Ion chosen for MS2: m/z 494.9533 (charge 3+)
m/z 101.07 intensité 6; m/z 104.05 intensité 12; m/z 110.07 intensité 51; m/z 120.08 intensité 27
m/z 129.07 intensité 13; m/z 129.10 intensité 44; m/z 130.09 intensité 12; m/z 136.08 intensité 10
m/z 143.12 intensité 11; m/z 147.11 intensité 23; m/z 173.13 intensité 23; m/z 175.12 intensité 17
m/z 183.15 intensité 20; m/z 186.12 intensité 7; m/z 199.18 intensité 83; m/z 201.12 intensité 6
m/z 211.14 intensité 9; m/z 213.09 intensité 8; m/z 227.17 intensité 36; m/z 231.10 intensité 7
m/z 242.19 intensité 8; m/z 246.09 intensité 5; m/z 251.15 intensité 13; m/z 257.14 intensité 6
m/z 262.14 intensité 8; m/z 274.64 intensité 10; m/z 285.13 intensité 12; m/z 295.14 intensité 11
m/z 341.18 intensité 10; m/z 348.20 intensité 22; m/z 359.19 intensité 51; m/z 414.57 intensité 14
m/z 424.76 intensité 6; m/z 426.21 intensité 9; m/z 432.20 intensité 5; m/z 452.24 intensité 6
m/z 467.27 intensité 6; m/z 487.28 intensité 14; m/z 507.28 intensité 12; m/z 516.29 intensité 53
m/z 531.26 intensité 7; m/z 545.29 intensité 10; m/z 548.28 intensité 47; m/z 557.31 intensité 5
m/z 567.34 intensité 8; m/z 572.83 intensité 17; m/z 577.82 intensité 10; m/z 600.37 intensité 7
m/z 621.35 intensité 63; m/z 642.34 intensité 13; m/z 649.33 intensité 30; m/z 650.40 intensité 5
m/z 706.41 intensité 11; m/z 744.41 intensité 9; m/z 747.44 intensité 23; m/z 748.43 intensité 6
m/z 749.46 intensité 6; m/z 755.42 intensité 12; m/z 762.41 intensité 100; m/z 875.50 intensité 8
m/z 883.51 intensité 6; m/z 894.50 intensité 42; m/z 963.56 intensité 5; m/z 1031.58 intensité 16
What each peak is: y1 (147.11) | y2 (262.14) | y3 (359.19) | y4 (487.28) | y5 (600.37) | y6 (747.44) | y7 (894.50) | y8 (1031.58) | y8^2+ (516.29) | y9^2+ (572.83) | y10^2+ (621.35) | y10^3+ (414.57) | y12^2+ (706.41) | b2 (129.07) | y1-H2O (129.10) | y1-NH3 (130.09) | y3-H2O (341.18) | y8-H2O^2+ (507.28) | a2 (101.07) | internal PLH (348.20) | internal HFF (432.20) | internal LHFF (545.29) | internal PLHFF (642.34) | internal PLHFFI (755.42) | immonium H (110.07) | immonium F (120.08)
Top hit: AGLPLHFFIKPDK, confident, 99%
Elemental formula: C73H111N17O16 | Calculated monoisotopic mass: 1481.8395 Da | Error: -0.9 ppm | Source protein: Macrophage-expressed gene 1 protein (Mpeg1, A1L314) | Position in protein: 306-318 | Species: Mus musculus | Neutral mass: 1481.838 Da

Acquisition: Source species: Mus musculus. Recorded for this sample: genotype: wild type; material: spleen; extract: integral membrane fraction (carbonate-extracted); time: adult. Proteins were cut into peptides with trypsin.